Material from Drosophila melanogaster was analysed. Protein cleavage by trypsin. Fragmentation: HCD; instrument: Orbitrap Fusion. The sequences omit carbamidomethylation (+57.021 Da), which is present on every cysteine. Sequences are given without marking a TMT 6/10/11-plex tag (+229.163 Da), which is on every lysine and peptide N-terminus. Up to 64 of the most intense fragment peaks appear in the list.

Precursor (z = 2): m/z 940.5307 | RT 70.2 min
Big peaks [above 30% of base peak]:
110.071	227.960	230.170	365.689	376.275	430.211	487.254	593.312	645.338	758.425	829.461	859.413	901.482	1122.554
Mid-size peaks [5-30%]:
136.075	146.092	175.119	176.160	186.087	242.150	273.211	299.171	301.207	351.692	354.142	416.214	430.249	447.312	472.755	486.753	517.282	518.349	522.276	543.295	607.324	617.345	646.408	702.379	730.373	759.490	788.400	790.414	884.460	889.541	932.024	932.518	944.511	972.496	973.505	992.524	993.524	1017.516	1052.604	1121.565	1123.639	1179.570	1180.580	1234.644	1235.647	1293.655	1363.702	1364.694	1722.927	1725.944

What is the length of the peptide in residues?
13 residues in total.

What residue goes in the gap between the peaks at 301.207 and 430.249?
The distance between the peaks is 129.042, which fits the residue mass of glutamate (E), 129.043.

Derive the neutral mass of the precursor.
With 1.00728 as the proton mass, (m/z − 1.00728) × 2 = 1879.047 Da.

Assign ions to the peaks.
- 376.275: y1 +K
- 447.312: y2 +A
- 518.349: y3 +A
- 646.408: y4 +Q
- 759.490: y5 +L
- 301.207: b1 +A
- 430.249: b2 +E
- 517.282: b3 +S
- 645.338: b4 +Q
- 758.425: b5 +L
- 829.461: b6 +A
- 992.524: b7 +Y
- 1121.565: b8 +E
- 1234.644: b9 +L
- 273.211: a1
- 617.345: a4
- 932.024: p-NH3++
- 136.075: imm Y
- 230.170: cleaved tag
- 932.518: p-NH3++ isotope

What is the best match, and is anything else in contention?
* AESQLAYELQAAK: 0.99

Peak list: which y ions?
y1, y2, y3, y4 and y5.